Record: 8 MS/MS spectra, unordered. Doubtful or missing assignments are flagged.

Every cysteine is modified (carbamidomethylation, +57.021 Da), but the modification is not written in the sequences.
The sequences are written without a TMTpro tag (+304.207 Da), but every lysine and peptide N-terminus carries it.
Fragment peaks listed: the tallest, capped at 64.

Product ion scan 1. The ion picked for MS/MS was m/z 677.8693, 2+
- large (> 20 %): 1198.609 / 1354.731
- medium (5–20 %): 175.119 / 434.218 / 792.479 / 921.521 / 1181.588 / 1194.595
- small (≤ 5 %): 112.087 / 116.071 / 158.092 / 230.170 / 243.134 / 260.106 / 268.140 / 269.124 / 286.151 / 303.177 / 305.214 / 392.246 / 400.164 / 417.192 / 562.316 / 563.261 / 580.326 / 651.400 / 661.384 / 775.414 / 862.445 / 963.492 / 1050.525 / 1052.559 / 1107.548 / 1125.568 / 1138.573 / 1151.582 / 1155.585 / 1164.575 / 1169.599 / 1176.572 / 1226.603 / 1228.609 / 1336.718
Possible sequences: {"STSVLEMQR": 0.98}
Monoisotopic mass: 1353.7247 Da
Precursor mass error: -0.5 ppm
Neutral mass: 1353.724 Da
Stretches of unproven order: V4-L5
What each peak is:
* 175.12 = y1
* 303.18 = y2
* 434.22 = y3
* 563.26 = y4
* 775.41 = y6
* 862.45 = y7
* 963.49 = y8
* 392.25 = b1
* 580.33 = b3
* 792.48 = b5
* 921.52 = b6
* 1052.56 = b7
* 158.09 = y1-NH3
* 286.15 = y2-NH3
* 417.19 = y3-NH3
* 562.32 = b3-H2O
* 661.38 = b4-H2O
* 1354.73 = precursor
* 112.09 = imm. R-NH3
* 305.21 = intact tag

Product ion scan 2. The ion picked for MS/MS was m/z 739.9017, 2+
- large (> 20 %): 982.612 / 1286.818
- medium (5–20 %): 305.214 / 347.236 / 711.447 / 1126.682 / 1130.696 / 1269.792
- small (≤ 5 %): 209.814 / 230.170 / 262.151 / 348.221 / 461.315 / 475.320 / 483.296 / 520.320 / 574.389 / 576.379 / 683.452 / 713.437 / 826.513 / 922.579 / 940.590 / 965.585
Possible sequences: not identified
Neutral mass: 1477.789 Da

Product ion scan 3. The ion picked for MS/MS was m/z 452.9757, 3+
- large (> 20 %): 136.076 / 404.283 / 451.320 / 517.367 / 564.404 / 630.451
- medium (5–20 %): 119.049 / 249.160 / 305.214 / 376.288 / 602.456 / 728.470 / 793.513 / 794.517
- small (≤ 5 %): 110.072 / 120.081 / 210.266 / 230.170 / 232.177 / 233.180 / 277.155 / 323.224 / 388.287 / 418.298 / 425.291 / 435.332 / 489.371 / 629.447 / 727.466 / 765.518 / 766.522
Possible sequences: none found
Neutral mass: 1355.905 Da

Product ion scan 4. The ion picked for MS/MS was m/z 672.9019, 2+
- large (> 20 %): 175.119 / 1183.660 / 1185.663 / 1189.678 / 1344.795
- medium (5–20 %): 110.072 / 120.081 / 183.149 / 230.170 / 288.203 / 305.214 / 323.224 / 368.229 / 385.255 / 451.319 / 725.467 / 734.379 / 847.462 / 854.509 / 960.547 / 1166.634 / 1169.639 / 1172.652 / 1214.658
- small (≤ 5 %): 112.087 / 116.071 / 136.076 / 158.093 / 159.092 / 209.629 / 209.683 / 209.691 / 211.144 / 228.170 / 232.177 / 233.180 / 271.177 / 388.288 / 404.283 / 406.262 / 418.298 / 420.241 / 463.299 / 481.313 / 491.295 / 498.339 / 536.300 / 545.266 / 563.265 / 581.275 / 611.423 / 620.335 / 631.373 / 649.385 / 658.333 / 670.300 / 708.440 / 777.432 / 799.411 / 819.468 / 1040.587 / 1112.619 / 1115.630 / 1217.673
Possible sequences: {"WENILPIR": 0.98}
Monoisotopic mass: 1343.7886 Da
Precursor mass error: +0.5 ppm
Neutral mass: 1343.789 Da
Stretches of unproven order: none
What each peak is:
* 175.12 = y1
* 288.20 = y2
* 385.26 = y3
* 498.34 = y4
* 611.42 = y5
* 725.47 = y6
* 854.51 = y7
* 491.30 = b1
* 620.34 = b2
* 734.38 = b3
* 847.46 = b4
* 960.55 = b5
* 158.09 = y1-NH3
* 271.18 = y2-NH3
* 368.23 = y3-NH3
* 481.31 = y4-NH3
* 708.44 = y6-NH3
* 463.30 = a1
* 819.47 = a4
* 1344.80 = precursor
* 112.09 = imm. R-NH3
* 159.09 = imm. W
* 305.21 = intact tag

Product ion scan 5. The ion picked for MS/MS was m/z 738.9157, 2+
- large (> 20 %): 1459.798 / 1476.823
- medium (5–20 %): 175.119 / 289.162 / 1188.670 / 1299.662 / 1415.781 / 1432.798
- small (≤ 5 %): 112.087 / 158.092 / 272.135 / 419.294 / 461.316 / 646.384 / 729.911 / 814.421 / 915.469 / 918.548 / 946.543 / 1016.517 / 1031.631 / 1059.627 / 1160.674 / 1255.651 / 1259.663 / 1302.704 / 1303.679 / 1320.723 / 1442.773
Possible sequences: {"RTTPWLENR": 0.99}
Monoisotopic mass: 1475.8170 Da
Precursor mass error: -0.1 ppm
Neutral mass: 1475.817 Da
Stretches of unproven order: P4-W5
What each peak is:
* 175.12 = y1
* 289.16 = y2
* 814.42 = y6
* 915.47 = y7
* 1016.52 = y8
* 461.32 = b1
* 946.54 = b5
* 1059.63 = b6
* 1188.67 = b7
* 1302.70 = b8
* 158.09 = y1-NH3
* 272.14 = y2-NH3
* 646.38 = b3-NH3
* 918.55 = a5
* 1031.63 = a6
* 1160.67 = a7
* 729.91 = precursor-H2O 2+
* 1476.82 = precursor
* 112.09 = imm. R-NH3

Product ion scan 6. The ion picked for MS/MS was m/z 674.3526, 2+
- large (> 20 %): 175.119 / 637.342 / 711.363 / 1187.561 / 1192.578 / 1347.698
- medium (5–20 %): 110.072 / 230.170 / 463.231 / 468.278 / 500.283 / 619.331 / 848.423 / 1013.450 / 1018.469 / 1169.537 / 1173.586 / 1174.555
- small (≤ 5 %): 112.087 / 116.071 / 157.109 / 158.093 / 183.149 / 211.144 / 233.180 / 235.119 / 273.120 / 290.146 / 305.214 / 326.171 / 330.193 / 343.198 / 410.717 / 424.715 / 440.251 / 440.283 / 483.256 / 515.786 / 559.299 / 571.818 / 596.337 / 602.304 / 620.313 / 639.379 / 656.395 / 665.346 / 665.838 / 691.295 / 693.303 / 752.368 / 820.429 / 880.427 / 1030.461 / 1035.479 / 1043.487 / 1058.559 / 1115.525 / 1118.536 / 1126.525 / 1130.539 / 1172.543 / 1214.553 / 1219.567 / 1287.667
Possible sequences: {"YQDHPLDR": 0.95}
Monoisotopic mass: 1346.6904 Da
Precursor mass error: +0.2 ppm
Neutral mass: 1346.691 Da
Stretches of unproven order: P5-L6
What each peak is:
* 175.12 = y1
* 290.15 = y2
* 500.28 = y4
* 637.34 = y5
* 752.37 = y6
* 880.43 = y7
* 468.28 = b1
* 596.34 = b2
* 711.36 = b3
* 848.42 = b4
* 424.72 = b4 2+
* 1058.56 = b6
* 1173.59 = b7
* 157.11 = y1-H2O
* 158.09 = y1-NH3
* 273.12 = y2-NH3
* 483.26 = y4-NH3
* 619.33 = y5-H2O
* 620.31 = y5-NH3
* 440.28 = a1
* 820.43 = a4
* 665.35 = precursor-H2O 2+
* 665.84 = precursor-NH3 2+
* 1347.70 = precursor
* 183.15 = PL-CO internal
* 211.14 = PL internal
* 235.12 = HP internal
* 326.17 = PLD internal
* 463.23 = DHPL internal
* 110.07 = imm. H
* 112.09 = imm. R-NH3
* 305.21 = intact tag

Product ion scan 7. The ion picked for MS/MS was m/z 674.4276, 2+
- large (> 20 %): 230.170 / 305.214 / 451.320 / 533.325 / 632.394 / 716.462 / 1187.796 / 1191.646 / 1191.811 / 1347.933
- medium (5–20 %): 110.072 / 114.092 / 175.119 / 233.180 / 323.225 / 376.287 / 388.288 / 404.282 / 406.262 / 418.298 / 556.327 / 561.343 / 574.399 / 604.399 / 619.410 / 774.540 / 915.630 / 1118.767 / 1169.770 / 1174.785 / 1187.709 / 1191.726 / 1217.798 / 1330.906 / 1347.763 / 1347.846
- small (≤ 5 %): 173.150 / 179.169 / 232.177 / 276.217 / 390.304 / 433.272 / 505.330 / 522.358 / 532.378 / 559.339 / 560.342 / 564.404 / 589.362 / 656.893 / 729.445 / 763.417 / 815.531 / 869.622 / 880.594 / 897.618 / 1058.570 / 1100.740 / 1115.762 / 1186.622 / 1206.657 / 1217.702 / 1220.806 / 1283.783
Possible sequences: {"VEVPPAK": 0.95}
Monoisotopic mass: 1346.8419 Da
Precursor mass error: -0.9 ppm
Neutral mass: 1346.841 Da
Stretches of unproven order: none
What each peak is:
* 451.32 = y1
* 522.36 = y2
* 619.41 = y3
* 716.46 = y4
* 815.53 = y5
* 404.28 = b1
* 533.33 = b2
* 632.39 = b3
* 729.45 = b4
* 376.29 = a1
* 505.33 = a2
* 604.40 = a3
* 1347.85 = precursor
* 305.21 = intact tag

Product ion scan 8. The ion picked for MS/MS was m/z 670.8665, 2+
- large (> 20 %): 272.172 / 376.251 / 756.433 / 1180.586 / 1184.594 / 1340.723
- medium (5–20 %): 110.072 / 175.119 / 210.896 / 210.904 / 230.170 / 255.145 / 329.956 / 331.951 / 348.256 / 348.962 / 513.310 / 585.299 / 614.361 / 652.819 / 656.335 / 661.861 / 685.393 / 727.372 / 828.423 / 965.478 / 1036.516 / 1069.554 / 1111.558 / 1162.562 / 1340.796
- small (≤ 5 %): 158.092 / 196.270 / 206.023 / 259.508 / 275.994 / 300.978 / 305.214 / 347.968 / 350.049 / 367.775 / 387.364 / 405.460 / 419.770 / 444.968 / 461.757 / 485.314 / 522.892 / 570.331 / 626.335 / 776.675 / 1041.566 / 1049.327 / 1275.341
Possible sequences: {"AHTAAPSEPR": 0.98}
Monoisotopic mass: 1339.7169 Da
Precursor mass error: +1.2 ppm
Neutral mass: 1339.718 Da
Stretches of unproven order: P6-E8
What each peak is:
* 175.12 = y1
* 272.17 = y2
* 585.30 = y5
* 656.34 = y6
* 727.37 = y7
* 828.42 = y8
* 965.48 = y9
* 376.25 = b1
* 513.31 = b2
* 614.36 = b3
* 685.39 = b4
* 756.43 = b5
* 1069.55 = b8
* 158.09 = y1-NH3
* 255.15 = y2-NH3
* 461.76 = b7-H2O 2+
* 348.26 = a1
* 485.31 = a2
* 1041.57 = a8
* 661.86 = precursor-H2O 2+
* 1340.72 = precursor
* 110.07 = imm. H
* 305.21 = intact tag

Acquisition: The sample originates from Python bivittatus. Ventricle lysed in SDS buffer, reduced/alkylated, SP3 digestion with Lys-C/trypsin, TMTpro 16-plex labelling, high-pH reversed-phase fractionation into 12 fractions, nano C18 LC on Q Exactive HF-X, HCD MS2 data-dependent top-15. Digestion of the proteins employed trypsin. What were the spectra measured on? Q Exactive HF-X. Fragment peaks have been charge-reduced to 1+ wherever their charge could be determined.